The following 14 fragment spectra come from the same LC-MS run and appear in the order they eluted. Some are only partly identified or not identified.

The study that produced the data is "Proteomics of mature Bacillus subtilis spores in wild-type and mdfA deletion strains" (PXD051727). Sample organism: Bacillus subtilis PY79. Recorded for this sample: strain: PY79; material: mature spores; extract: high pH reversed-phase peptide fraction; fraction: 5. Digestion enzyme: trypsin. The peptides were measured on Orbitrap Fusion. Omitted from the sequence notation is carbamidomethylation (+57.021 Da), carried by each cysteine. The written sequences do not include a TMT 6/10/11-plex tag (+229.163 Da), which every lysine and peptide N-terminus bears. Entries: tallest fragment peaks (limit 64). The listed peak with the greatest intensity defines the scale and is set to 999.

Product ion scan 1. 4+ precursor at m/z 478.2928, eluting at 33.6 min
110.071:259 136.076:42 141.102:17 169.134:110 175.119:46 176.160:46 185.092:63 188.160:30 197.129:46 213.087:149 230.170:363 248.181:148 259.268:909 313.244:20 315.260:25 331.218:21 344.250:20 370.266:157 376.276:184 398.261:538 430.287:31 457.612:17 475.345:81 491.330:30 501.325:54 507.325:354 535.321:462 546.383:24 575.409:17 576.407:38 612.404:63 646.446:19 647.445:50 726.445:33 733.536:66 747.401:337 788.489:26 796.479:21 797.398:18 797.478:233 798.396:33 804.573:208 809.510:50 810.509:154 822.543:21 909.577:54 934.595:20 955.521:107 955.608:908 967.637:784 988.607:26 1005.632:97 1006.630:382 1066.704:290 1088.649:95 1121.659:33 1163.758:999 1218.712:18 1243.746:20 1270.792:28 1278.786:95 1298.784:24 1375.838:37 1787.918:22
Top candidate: PAHPDPVYAKK [almost certain]
Modifications: only the fixed ones
Monoisotopic mass: 1909.1394 Da
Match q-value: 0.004
Peak identities: 376.28 = y1, 733.54 = y2, 804.57 = y3, 967.64 = y4, 1066.70 = y5, 1163.76 = y6, 1278.79 = y7, 1375.84 = y8, 398.26 = b2, 535.32 = b3, 747.40 = b5, 370.27 = a2, 507.33 = a3, 169.13 = int PV-CO, 185.09 = int PD-CO, 197.13 = int PV, 213.09 = int PD, 788.49 = int PVYAK, 110.07 = immonium H, 136.08 = immonium Y, 230.17 = cleaved tag

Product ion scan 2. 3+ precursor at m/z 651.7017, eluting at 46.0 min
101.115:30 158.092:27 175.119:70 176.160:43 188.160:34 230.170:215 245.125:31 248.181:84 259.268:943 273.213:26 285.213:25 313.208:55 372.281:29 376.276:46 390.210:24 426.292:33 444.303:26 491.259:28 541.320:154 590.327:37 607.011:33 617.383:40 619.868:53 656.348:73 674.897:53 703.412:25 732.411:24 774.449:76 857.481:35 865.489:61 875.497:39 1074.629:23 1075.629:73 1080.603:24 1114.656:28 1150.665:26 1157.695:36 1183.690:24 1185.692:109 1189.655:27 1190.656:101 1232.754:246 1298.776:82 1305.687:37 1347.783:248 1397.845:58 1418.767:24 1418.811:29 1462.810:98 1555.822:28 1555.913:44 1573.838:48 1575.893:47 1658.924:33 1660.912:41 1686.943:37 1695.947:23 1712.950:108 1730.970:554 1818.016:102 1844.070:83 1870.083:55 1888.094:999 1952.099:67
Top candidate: M[Oxidation]LN[Deamidated]DKTAIVTGASR with an M+1 precursor [highly likely]
Modifications: oxidation on M1 and deamidation on N3
Monoisotopic mass: 1951.0814 Da
Peak identities: 175.12 = y1, 390.21 = y4, 491.26 = y5, 590.33 = y6, 703.41 = y7, 774.45 = y8, 875.50 = y9, 1232.75 = y10, 1347.78 = y11, 1462.81 = y12, 1575.89 = y13, 158.09 = y1-NH3, 245.13 = y2-NH3, 857.48 = y9-H2O, 426.29 = b2-CH4SO, 541.32 = b3-CH4SO, 656.35 = b4-CH4SO, 1114.66 = b6-CH4SO, 1185.69 = b7-CH4SO, 1298.78 = b8-CH4SO, 1397.85 = b9-CH4SO, 1555.91 = b11-CH4SO, 1952.10 = prec, 230.17 = cleaved tag

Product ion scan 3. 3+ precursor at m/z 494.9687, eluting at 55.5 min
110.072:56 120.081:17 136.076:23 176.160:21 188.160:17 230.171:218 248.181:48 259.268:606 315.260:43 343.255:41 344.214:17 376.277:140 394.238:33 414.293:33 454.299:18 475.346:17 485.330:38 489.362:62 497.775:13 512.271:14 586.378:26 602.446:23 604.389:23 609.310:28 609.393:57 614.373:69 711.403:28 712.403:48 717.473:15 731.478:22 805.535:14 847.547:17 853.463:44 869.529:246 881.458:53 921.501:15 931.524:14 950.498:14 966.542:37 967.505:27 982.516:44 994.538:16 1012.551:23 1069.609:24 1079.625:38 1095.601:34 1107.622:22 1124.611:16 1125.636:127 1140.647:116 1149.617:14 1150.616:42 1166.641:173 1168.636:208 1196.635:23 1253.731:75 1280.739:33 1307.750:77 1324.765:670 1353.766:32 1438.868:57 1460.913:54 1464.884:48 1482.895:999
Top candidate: IAAEGSTLIK with a sodium ion in place of a proton (+21.982 Da); the site is not settled [about even]
Peak identities: 376.28 = y1, 489.36 = y2, 602.45 = y3, 847.55 = y6, 1069.61 = y8, 1140.65 = y9, 343.26 = b1, 414.29 = b2, 485.33 = b3, 881.46 = b7, 994.54 = b8, 1107.62 = b9, 315.26 = a1, 853.46 = a7, 966.54 = a8, 1079.63 = a9, 1482.90 = prec, 230.17 = cleaved tag

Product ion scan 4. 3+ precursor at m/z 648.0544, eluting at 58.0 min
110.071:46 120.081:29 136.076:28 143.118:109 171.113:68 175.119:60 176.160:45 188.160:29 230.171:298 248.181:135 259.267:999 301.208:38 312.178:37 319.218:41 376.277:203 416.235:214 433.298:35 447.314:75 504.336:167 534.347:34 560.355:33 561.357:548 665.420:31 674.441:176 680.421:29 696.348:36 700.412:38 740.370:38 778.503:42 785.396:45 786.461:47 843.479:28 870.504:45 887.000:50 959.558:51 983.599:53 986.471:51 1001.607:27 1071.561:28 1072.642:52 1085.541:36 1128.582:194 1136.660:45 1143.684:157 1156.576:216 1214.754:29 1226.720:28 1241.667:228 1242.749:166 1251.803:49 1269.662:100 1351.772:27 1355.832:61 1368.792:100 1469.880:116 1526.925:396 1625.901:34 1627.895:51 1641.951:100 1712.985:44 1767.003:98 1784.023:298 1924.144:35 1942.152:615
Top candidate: AN[Deamidated]GKELAVINLQGR [almost certain]
Modifications: deamidation on N2
Monoisotopic mass: 1941.1413 Da
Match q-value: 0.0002
Peak identities: 175.12 = y1, 700.41 = y6, 983.60 = y9, 1526.93 = y12, 1641.95 = y13, 301.21 = b1, 416.24 = b2, 959.56 = b5, 1072.64 = b6, 1143.68 = b7, 1242.75 = b8, 1355.83 = b9, 1469.88 = b10, 1214.75 = a8, 1942.15 = prec, 230.17 = cleaved tag

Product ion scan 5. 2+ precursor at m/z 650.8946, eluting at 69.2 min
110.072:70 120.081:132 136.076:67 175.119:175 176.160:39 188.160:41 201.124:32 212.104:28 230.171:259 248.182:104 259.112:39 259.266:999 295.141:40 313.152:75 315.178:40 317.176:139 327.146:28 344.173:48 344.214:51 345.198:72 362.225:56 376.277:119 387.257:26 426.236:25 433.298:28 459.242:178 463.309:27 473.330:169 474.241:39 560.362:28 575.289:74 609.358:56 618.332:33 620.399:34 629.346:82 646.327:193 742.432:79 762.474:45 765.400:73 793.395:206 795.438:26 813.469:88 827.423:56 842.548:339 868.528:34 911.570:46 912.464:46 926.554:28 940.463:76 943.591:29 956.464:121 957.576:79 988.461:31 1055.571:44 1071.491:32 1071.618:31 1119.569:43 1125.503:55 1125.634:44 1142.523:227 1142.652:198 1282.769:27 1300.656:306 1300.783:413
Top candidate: NN[Deamidated]GLIALSLR [almost certain]
Modifications: deamidation on N2
Monoisotopic mass: 1299.7713 Da
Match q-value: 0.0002
Peak identities: 175.12 = y1, 842.55 = y8, 957.58 = y9, 344.21 = b1, 459.24 = b2, 629.35 = b4, 742.43 = b5, 813.47 = b6, 926.55 = b7, 1300.78 = prec, 230.17 = cleaved tag

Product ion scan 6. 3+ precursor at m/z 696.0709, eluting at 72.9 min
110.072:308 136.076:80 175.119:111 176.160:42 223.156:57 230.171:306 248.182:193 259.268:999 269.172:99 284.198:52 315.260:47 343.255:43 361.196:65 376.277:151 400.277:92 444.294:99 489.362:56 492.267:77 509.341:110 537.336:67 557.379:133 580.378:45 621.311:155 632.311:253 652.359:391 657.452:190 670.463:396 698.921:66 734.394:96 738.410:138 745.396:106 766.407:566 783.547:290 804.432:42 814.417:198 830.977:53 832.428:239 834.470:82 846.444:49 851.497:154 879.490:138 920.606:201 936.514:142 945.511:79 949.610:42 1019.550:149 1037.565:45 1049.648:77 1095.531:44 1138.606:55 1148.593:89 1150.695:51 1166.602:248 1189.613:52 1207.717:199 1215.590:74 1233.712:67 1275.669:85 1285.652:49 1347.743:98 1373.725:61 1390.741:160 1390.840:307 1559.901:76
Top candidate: LGHN[Deamidated]NIGTEHILLGLVR [highly likely]
Modifications: deamidation on N4
Monoisotopic mass: 2085.1898 Da
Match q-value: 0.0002
Peak identities: 175.12 = y1, 444.29 = y4, 557.38 = y5, 670.46 = y6, 783.55 = y7, 920.61 = y8, 1049.65 = y9, 1150.70 = y10, 1207.72 = y11, 343.26 = b1, 400.28 = b2, 537.34 = b3, 269.17 = b3++, 652.36 = b4, 766.41 = b5, 879.49 = b6, 936.51 = b7, 1037.57 = b8, 1166.60 = b9, 1019.55 = b8-H2O, 1148.59 = b9-H2O, 1285.65 = b10-H2O, 315.26 = a1, 509.34 = a3, 738.41 = a5, 851.50 = a6, 1138.61 = a9, 284.20 = int LLG, 110.07 = immonium H, 230.17 = cleaved tag

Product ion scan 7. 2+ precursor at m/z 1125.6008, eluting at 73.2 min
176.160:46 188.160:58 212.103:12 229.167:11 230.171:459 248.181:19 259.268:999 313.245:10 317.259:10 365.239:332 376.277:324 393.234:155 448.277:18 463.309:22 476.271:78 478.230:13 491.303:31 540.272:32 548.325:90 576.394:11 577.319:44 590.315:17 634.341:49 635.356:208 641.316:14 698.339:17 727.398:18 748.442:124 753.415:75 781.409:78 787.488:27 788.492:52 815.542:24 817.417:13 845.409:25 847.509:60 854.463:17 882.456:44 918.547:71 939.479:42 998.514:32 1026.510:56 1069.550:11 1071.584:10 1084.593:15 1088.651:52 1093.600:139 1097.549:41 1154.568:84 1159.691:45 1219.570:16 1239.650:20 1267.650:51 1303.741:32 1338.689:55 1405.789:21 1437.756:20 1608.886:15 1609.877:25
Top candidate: YM[Oxidation]TGFTGSAGLAVISGDK with an M+1 precursor [almost certain]
Modifications: oxidation on M2
Monoisotopic mass: 2248.1815 Da
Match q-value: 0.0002
Peak identities: 376.28 = y1, 491.30 = y2, 548.33 = y3, 635.36 = y4, 748.44 = y5, 847.51 = y6, 918.55 = y7, 1088.65 = y9, 1159.69 = y10, 1303.74 = y12, 1608.89 = y15, 393.23 = b1, 540.27 = b2, 641.32 = b3, 698.34 = b4, 845.41 = b5, 476.27 = b2-CH4SO, 577.32 = b3-CH4SO, 634.34 = b4-CH4SO, 781.41 = b5-CH4SO, 882.46 = b6-CH4SO, 939.48 = b7-CH4SO, 1026.51 = b8-CH4SO, 1097.55 = b9-CH4SO, 1154.57 = b10-CH4SO, 1267.65 = b11-CH4SO, 1338.69 = b12-CH4SO, 1437.76 = b13-CH4SO, 365.24 = a1, 817.42 = a5, 230.17 = cleaved tag, 1609.88 = y15 M+1

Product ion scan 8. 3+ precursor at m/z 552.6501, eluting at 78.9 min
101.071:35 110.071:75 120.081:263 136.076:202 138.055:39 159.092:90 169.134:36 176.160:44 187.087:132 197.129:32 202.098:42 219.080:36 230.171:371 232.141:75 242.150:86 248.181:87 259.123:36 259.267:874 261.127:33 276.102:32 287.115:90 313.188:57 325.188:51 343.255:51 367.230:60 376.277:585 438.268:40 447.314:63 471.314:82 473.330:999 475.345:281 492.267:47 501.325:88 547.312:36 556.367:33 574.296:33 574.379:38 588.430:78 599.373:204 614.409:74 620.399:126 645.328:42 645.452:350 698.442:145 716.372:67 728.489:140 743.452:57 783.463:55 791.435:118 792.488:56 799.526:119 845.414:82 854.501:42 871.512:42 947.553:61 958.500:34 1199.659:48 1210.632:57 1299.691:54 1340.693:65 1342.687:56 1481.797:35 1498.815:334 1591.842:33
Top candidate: LQQVIEAAVQN[Deamidated]GR [more likely than not]; else LQQVIEAAVQ[Deamidated]NGR [less likely]
Positional isomers that this scan does not fully resolve.
Peak identities, taking the likeliest candidate: 232.14 = y2, 574.30 = y5, 645.33 = y6, 716.37 = y7, 845.41 = y8, 958.50 = y9, 343.26 = b1, 471.31 = b2, 599.37 = b3, 698.44 = b4, 101.07 = immonium Q, 230.17 = cleaved tag

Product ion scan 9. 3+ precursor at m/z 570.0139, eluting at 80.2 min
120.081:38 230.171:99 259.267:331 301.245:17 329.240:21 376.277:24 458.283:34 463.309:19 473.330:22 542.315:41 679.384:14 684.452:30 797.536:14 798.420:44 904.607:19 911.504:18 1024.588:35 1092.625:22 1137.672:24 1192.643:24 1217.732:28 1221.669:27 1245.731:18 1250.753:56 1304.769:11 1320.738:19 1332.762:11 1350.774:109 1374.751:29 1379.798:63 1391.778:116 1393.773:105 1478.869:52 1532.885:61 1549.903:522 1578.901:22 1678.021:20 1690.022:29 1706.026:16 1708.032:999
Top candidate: VLELSPSILEK, carrying a sodium ion in place of a proton (+21.982 Da) at an undetermined site [less likely]; else EVMKDALSK [less likely]
More than one sequence is compatible with the scan.
Peak identities, taking the likeliest candidate: 376.28 = y1, 1024.59 = y7, 1137.67 = y8, 1379.80 = y10, 329.24 = b1, 684.45 = b4, 1332.76 = b10, 301.25 = a1, 1304.77 = a10, 1708.03 = prec, 230.17 = cleaved tag

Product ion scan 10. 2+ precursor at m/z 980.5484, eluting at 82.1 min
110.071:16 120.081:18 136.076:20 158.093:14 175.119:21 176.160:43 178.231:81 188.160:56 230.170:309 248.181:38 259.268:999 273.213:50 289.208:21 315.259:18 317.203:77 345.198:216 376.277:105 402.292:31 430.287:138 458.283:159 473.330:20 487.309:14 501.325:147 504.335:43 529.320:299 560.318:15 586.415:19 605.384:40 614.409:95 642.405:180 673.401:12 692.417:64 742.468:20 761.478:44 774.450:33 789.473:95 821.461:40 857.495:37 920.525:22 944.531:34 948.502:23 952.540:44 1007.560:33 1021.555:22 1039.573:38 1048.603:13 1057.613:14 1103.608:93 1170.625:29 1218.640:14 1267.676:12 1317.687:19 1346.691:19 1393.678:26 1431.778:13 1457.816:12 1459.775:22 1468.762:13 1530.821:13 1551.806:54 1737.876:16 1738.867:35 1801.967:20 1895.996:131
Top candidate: SLALQDSLETLGIQSR [almost certain]
Modifications: only the fixed ones
Monoisotopic mass: 1959.0840 Da
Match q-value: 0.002
Peak identities: 175.12 = y1, 560.32 = y5, 673.40 = y6, 774.45 = y7, 1103.61 = y10, 1218.64 = y11, 1346.69 = y12, 1459.78 = y13, 1530.82 = y14, 317.20 = b1, 430.29 = b2, 501.33 = b3, 614.41 = b4, 742.47 = b5, 857.50 = b6, 944.53 = b7, 1057.61 = b8, 1457.82 = b12, 158.09 = y1-NH3, 289.21 = a1, 402.29 = a2, 473.33 = a3, 586.42 = a4, 230.17 = cleaved tag
Apparently also in the isolation window: DLALFYSVESTQK (2+), giving 376.28 = y1, 458.28 = b2, 504.34 = y2, 529.32 = b3, 605.38 = y3, 642.41 = b4, 692.42 = y4, 789.47 = b5, 821.46 = y5, 920.53 = y6, 952.54 = b6, 1007.56 = y7, 1039.57 = b7, 1170.63 = y8, 1267.68 = b9, 1317.69 = y9

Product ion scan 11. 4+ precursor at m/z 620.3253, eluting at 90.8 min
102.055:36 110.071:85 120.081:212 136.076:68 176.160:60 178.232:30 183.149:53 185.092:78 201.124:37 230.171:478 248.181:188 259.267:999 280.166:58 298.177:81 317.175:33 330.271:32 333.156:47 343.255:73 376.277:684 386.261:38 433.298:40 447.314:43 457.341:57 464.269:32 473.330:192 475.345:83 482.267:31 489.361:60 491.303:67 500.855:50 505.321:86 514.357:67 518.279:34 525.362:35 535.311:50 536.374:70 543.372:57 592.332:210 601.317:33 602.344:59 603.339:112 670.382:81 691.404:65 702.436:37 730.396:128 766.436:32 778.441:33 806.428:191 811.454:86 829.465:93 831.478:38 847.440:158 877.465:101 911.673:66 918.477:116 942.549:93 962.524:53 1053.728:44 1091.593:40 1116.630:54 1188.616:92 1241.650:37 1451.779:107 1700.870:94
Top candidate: NSSTIDALSTMVMEGSM[Oxidation]VK with an M+3 precursor [highly likely]
Modifications: oxidation on M17
Monoisotopic mass: 2474.2472 Da
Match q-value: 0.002
Peak identities: 376.28 = y1, 475.35 = y2, 766.44 = y5, 518.28 = b3, 847.44 = b6, 918.48 = b7, 691.40 = y4-H2O, 702.44 = y5-CH4SO, 831.48 = y6-CH4SO, 877.47 = y6-H2O, 962.52 = y7-CH4SO, 601.32 = b4-H2O, 102.06 = immonium E, 230.17 = cleaved tag

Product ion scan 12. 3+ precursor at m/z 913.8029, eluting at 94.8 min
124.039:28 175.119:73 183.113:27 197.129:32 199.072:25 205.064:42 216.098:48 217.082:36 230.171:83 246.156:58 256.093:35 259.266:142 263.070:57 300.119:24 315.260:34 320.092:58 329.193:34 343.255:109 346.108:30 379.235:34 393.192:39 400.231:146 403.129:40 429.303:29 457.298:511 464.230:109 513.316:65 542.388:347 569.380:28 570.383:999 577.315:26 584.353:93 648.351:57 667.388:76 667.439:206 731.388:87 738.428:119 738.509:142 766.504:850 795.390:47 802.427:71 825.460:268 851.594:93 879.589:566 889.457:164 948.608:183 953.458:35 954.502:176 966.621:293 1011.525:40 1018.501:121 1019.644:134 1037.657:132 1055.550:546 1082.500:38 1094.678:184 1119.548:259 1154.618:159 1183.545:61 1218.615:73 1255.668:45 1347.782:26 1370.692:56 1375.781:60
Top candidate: LNIPVISAGMDTVTESAM[Dioxidation]AIAM[Oxidation]AR [less likely]; else LNIPVISAGM[Oxidation]DTVTESAM[Dioxidation]AIAMAR [less likely]; else LNIPVISAGM[Oxidation]DTVTESAMAIAM[Dioxidation]AR [less likely]
Positional isomers that this scan does not fully resolve.
Peak identities, taking the likeliest candidate: 175.12 = y1, 246.16 = y2, 393.19 = y3, 464.23 = y4, 577.32 = y5, 648.35 = y6, 343.26 = b1, 457.30 = b2, 570.38 = b3, 667.44 = b4, 766.50 = b5, 879.59 = b6, 966.62 = b7, 1037.66 = b8, 1094.68 = b9, 329.19 = y3-CH4SO, 400.23 = y4-CH4SO, 513.32 = y5-CH4SO, 584.35 = y6-CH4SO, 948.61 = b7-H2O, 1019.64 = b8-H2O, 315.26 = a1, 429.30 = a2, 542.39 = a3, 738.51 = a5, 851.59 = a6, 197.13 = int PV, 199.07 = int DT-H2O, 216.10 = int SAG, 217.08 = int DT, 230.17 = cleaved tag

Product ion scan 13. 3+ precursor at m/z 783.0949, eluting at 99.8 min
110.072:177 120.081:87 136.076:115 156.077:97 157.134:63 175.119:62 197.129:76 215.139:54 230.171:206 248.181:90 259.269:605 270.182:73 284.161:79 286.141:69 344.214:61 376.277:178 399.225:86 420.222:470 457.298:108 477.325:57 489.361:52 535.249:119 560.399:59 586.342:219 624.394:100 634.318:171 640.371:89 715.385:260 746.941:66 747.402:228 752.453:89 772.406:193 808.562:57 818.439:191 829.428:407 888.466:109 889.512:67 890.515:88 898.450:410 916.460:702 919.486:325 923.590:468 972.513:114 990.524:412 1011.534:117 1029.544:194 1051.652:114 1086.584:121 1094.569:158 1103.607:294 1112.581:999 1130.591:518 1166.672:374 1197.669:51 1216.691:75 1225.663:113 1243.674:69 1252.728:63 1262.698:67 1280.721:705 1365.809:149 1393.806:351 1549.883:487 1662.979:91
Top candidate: NIEEGGSLTILATALVDTGSR with an M+1 precursor [almost certain]
Modifications: only the fixed ones
Monoisotopic mass: 2345.2641 Da
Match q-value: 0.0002
Peak identities: 175.12 = y1, 420.22 = y4, 535.25 = y5, 634.32 = y6, 747.40 = y7, 818.44 = y8, 919.49 = y9, 990.52 = y10, 1103.61 = y11, 1216.69 = y12, 344.21 = b1, 457.30 = b2, 586.34 = b3, 715.39 = b4, 772.41 = b5, 829.43 = b6, 916.46 = b7, 1029.54 = b8, 1130.59 = b9, 1243.67 = b10, 972.51 = y10-H2O, 1086.58 = y11-NH3, 898.45 = b7-H2O, 1011.53 = b8-H2O, 1112.58 = b9-H2O, 1225.66 = b10-H2O, 888.47 = a7, 197.13 = int LT-H2O, 215.14 = int LT, 399.23 = int ALVD, 230.17 = cleaved tag

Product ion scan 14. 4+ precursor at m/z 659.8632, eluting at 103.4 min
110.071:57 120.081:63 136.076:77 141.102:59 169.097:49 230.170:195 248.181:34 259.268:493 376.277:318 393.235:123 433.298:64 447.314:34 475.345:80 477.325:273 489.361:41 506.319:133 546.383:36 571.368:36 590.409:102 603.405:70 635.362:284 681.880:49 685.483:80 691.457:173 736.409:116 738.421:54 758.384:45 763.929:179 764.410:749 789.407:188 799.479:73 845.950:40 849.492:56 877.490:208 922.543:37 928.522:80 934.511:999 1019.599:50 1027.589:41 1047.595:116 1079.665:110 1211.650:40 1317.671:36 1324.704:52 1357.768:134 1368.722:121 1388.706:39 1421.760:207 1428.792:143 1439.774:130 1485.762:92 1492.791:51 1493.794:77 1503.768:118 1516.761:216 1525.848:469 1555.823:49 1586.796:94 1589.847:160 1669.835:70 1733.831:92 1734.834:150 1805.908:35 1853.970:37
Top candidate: YIEELGLPAYDAM[Oxidation]VLTLTK with a sodium ion in place of a proton (+21.982 Da); the site is not settled [highly likely]
Peak identities: 376.28 = y1, 477.33 = y2, 590.41 = y3, 691.46 = y4, 1421.76 = y10, 1492.79 = y11, 1589.85 = y12, 393.24 = b1, 506.32 = b2, 635.36 = b3, 764.41 = b4, 877.49 = b5, 934.51 = b6, 1047.60 = b7, 1586.80 = b12, 1733.83 = b13, 1428.79 = y11-CH4SO, 1525.85 = y12-CH4SO, 1669.84 = b13-CH4SO, 736.41 = a4, 849.49 = a5, 1019.60 = a7, 141.10 = int PA-CO, 169.10 = int PA, 136.08 = immonium Y, 230.17 = cleaved tag, 1493.79 = y11 M+1, 1734.83 = b13 M+1